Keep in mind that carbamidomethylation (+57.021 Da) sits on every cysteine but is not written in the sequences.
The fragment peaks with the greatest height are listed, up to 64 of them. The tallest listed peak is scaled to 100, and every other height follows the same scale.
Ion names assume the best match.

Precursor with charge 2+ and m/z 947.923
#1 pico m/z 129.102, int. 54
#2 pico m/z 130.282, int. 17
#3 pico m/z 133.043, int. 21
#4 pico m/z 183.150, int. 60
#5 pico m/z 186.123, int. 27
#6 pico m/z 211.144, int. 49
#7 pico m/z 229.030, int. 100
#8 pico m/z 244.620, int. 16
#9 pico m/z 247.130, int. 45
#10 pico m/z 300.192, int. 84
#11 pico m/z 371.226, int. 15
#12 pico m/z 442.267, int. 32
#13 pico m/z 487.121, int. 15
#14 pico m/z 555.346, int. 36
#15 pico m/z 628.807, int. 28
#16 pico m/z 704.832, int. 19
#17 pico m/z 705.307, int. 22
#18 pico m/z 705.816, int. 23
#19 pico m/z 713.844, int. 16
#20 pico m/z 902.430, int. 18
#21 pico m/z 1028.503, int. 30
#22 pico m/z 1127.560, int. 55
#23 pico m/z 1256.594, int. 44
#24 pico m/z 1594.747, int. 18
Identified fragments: y2 +VE 247.130; b4 442.267; b5 +I 555.346; b9 1028.503; b10 +V 1127.560; b11 +E 1256.594; b11++ 628.807; immonium C(cam) 133.043
Sequence: KDVVIQDDDVECTMVE, probability 90%
Modifications: only the fixed ones
Monoisotopic mass: 1893.8336 Da
Intensity explained: 35%
Bonds covered: 6 of 15
Observed mass: 1893.831 Da
Order not shown by the fragments: K1-V4, Q6-D9, C12-M14, V15-E16

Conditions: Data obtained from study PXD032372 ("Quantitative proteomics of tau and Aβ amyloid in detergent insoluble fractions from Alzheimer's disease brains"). Sample origin: Homo sapiens. Conditions of this sample: material: frontal cortex; clinical group: Alzheimer's disease. Digestion was done with Lys-N. Fragment spectra were generated by HCD and measured on Orbitrap Eclipse.